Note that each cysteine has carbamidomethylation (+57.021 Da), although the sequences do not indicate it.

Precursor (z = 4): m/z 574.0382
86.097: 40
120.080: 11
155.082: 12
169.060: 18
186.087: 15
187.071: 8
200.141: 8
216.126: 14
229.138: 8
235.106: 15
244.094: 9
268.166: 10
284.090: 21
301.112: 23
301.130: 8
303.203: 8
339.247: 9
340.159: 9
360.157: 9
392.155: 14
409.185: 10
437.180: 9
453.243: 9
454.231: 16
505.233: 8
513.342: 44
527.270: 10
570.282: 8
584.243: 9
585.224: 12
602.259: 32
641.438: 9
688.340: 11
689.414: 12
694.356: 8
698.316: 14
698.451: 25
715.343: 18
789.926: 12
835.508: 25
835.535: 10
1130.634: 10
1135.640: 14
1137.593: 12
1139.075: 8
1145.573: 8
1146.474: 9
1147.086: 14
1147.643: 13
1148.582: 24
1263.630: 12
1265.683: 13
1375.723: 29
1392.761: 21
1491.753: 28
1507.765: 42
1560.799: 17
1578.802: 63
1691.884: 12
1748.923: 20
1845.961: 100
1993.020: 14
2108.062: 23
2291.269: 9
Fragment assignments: Imm-L/I at 86.10, Imm-F at 120.08, int PG at 155.08, b2-NH3 at 169.06, b2 at 186.09, int AD at 187.07, int QD at 244.09, int PGI at 268.17, b3-NH3 at 284.09, b3 at 301.11, int NW at 301.13, y3 at 303.20, int DFP at 360.16, int PGIAD at 454.23, y5 at 513.34, b6-H2O at 584.24, b6-NH3 at 585.22, b6 at 602.26, y6 at 641.44, b7-NH3 at 698.32, y7 at 698.45, b7 at 715.34, y8 at 835.51, y10 at 1135.64, y12-NH3 at 1375.72, y12 at 1392.76, y13 at 1507.77, y14-H2O at 1560.80, y14 at 1578.80, y15 at 1691.88, y16 at 1748.92, y17 at 1845.96, y18 at 1993.02, y19 at 2108.06
Peptide matches:
#1 GQDFPGIADQENWHGKPLGVK (99%)
Monoisotopic mass: 2292.1287 Da; Precursor mass error: -2.2 ppm; Matched intensity: 69%; Bond coverage: 14 of 20; Stretches of unproven order: G1-Q2, Q10-E11, N12-W13, P17-L18, G19-K21

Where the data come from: The sample analysed here came from Schistosoma haematobium. Digestion protease: trypsin. The measurements were made on TripleTOF 5600.